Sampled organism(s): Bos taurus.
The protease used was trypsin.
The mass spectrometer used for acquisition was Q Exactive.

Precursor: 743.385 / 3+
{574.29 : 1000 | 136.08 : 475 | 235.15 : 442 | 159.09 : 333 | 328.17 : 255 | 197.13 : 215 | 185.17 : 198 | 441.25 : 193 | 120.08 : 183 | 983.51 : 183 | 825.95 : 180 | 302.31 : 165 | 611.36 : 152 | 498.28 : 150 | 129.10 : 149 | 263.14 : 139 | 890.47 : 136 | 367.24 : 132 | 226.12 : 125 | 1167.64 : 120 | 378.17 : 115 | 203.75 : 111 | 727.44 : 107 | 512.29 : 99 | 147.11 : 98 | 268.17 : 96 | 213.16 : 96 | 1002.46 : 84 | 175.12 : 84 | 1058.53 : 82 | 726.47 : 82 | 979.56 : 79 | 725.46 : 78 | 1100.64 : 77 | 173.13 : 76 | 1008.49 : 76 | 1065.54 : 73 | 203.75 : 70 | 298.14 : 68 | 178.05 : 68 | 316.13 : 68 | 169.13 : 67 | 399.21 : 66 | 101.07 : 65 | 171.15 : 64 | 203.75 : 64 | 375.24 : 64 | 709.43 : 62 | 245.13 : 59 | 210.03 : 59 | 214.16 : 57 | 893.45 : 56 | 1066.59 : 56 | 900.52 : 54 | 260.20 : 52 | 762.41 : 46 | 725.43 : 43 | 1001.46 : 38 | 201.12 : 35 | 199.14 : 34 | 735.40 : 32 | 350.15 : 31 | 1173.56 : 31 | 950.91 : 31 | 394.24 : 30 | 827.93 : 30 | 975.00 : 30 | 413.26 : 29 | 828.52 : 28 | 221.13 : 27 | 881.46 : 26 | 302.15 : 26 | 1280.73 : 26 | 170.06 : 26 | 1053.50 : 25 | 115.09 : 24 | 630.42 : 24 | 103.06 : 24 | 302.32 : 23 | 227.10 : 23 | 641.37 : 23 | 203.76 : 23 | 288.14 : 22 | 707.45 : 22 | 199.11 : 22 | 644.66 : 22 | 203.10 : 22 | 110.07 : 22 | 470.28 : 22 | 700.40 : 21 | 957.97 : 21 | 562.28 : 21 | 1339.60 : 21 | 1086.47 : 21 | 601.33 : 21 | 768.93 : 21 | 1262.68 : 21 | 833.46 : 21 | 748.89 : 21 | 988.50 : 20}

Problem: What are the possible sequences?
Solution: VYWENGAQITSPHDKEILK [0.99]

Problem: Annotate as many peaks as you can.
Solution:
101.07: imm. Q
110.07: imm. H
129.10: y1-H2O
136.08: imm. Y
147.11: y1
159.09: imm. W
235.15: a2
245.13: b2-H2O
260.20: y2
263.14: b2
630.42: y5
727.44: y6-H2O
768.93: y14++
825.95: y15++
881.46: y16-H2O++
890.47: y16++
975.00: y17-NH3++
979.56: y8
983.51: y17++
1066.59: y9
1167.64: y10
1280.73: y11

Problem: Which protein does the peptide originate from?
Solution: PGM2L1 protein (PGM2L1, A5PKH8), residues 186 to 204.

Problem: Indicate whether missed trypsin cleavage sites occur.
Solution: No cut occurred after K15, so the count is 1.